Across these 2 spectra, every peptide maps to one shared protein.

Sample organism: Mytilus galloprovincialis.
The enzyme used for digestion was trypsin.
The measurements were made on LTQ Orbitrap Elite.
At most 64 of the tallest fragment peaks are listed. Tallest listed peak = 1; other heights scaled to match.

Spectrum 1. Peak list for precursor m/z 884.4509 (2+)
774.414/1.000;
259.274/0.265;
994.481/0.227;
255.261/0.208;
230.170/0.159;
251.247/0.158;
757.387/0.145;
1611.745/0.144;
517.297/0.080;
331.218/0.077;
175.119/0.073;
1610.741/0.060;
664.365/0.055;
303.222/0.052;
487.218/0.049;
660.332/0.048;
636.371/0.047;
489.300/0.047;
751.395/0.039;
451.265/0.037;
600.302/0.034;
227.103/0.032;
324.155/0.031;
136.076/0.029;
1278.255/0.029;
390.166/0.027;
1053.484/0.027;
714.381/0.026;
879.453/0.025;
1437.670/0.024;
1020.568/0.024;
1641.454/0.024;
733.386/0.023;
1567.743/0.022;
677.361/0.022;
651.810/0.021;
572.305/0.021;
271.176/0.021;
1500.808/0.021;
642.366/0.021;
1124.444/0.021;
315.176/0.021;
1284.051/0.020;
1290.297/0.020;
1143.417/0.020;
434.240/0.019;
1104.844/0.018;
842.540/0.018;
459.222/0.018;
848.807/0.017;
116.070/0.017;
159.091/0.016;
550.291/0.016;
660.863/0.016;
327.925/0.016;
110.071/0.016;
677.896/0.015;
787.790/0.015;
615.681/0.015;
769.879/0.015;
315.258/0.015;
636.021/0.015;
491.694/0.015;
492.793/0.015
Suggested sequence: (+229.16)-TWFSQDPPEYIR
Estimated probability: 99%
Explained peaks:
  774.414 y6
  994.481 b6
  230.170 cleaved tag
  757.387 y6-NH3
  517.297 b2
  331.218 b1
  175.119 y1
  664.365 b3
  303.222 a1
  487.218 PPEY internal
  660.332 y5-NH3
  636.371 a3
  489.300 a2
  751.395 b4
  451.265 y3
  600.302 PPEYI internal
  227.103 PE internal
  324.155 PPE internal
  136.076 Y immonium
  390.166 PEY internal
  879.453 b5
  1437.670 y11
  733.386 b4-H2O
  677.361 y5
  271.176 y2-NH3
  434.240 y3-NH3
  159.091 W immonium

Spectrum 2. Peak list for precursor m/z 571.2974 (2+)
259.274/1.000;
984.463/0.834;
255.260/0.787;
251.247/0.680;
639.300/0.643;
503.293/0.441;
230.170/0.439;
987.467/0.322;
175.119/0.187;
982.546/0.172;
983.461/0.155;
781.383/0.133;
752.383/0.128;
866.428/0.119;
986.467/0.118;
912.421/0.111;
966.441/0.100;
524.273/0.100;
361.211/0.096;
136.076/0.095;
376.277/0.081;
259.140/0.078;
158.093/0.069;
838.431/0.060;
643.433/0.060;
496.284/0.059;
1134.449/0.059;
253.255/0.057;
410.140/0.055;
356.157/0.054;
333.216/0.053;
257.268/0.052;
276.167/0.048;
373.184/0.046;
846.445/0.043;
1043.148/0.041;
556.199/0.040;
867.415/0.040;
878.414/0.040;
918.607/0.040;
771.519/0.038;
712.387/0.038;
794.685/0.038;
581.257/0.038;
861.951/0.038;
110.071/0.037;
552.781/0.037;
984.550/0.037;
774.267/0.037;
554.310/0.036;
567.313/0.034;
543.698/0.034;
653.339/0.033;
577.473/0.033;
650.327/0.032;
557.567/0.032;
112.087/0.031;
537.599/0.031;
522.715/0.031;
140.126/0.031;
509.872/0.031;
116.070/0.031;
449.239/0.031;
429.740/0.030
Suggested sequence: (+229.16)-MYDLNTR
Estimated probability: 99%
Explained peaks:
  639.300 b3
  503.293 y4
  230.170 cleaved tag
  175.119 y1
  781.383 y6
  752.383 b4
  866.428 b5
  524.273 b2
  361.211 b1
  136.076 Y immonium
  259.140 y2-NH3
  158.093 y1-NH3
  838.431 a5
  496.284 a2
  333.216 a1
  276.167 y2
  373.184 y3-NH3
  112.087 R-NH3 immonium

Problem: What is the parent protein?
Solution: Uncharacterized protein (MGAL_10B018132, A0A8B6GAU2).

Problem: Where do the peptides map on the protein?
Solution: MYDLNTR (1-7), TWFSQDPPEYIR (270-281).

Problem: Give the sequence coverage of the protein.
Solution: 19 of 457 residues covered (4%).